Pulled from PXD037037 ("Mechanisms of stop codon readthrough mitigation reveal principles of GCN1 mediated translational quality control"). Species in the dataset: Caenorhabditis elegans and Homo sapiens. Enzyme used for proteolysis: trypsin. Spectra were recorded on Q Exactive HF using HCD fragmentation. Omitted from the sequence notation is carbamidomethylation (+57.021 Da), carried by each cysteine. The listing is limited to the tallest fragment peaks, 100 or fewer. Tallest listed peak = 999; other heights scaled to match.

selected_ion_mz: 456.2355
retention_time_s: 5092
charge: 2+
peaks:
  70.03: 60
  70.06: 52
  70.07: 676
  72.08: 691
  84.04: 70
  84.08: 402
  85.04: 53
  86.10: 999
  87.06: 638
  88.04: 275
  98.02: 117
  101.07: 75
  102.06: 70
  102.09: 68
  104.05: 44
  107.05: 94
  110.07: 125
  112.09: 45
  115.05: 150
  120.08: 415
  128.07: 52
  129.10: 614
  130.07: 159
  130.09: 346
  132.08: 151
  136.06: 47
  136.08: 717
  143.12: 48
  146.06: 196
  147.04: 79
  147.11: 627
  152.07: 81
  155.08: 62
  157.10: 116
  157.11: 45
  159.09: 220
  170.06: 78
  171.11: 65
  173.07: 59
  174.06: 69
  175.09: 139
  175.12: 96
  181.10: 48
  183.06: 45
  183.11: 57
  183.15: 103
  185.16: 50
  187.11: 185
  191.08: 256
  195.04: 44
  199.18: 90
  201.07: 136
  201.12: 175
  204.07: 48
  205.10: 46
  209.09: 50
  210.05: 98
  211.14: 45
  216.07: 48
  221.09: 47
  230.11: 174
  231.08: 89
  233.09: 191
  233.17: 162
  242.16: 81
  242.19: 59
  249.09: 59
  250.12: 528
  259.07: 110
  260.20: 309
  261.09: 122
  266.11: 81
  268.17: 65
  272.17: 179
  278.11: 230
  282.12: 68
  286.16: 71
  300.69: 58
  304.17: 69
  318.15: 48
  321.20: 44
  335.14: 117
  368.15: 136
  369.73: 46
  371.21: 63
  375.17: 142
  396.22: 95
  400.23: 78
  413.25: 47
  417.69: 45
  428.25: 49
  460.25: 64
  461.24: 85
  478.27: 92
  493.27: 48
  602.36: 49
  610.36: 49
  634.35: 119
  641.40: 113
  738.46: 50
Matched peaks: 72.08: V immonium, 84.08: K-NH3 immonium, 86.10: L/I immonium, 87.06: a1, 129.10: y1-H2O, 130.09: y1-NH3, 136.08: Y immonium, 147.11: y1, 159.09: W immonium, 242.19: y2-H2O, 250.12: a2, 260.20: y2, 261.09: b2-NH3, 278.11: b2, 335.14: b3, 375.17: internal GVW(diox), 460.25: y3-H2O, 461.24: y3-NH3, 478.27: y3, 634.35: y5
Hits:
- NYGVW(diox)LK (strong, 90%)
Theoretical neutral mass: 910.4549 Da; Precursor error: +1.7 ppm; Intensity explained: 47%; Residues whose order the peaks leave open: N1-Y2